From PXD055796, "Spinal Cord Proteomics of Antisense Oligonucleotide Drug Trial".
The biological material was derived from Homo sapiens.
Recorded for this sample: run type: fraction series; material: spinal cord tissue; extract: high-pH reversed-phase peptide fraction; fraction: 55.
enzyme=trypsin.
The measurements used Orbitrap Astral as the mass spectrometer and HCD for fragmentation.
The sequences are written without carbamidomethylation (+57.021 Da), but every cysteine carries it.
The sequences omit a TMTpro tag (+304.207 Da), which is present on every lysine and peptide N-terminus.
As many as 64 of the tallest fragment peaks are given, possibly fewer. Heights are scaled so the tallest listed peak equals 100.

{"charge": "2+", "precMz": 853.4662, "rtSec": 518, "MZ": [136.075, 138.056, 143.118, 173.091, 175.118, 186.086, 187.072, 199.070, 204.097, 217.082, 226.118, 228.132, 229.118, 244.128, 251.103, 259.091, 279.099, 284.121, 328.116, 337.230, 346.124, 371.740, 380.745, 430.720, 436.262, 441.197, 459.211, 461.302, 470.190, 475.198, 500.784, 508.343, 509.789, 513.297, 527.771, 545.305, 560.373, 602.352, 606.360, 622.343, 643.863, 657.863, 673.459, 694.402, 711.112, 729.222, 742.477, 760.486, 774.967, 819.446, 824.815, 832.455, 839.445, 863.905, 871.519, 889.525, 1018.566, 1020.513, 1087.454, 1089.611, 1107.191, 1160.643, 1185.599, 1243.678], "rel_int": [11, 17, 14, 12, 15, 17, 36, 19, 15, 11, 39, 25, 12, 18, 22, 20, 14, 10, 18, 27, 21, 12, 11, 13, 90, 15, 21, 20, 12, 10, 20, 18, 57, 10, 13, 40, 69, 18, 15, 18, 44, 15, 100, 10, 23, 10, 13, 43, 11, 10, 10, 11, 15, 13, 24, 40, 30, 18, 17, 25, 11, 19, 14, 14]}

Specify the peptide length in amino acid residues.
Number of residues: 15.

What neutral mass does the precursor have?
1704.918 Da, found by subtracting 1.00728 from the m/z and multiplying the difference by 2.

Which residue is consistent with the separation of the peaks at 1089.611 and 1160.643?
Taking the difference yields 71.032, in agreement with alanine (A), residue mass 71.037.

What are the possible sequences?
GVVISEEAATAAVQG
Estimated confidence: 99%

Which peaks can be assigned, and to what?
{"186.086": "y2-18", "187.072": "y2-17", "204.097": "y2", "226.118": "AAT-18 internal", "244.128": "AAT internal", "346.124": "SEE internal", "461.302": "b2", "560.373": "b3", "673.459": "b4", "742.477": "b5-18", "760.486": "b5", "871.519": "b6-18", "889.525": "b6", "1018.566": "b7", "1089.611": "b8", "1160.643": "b9", "1243.678": "b10-18"}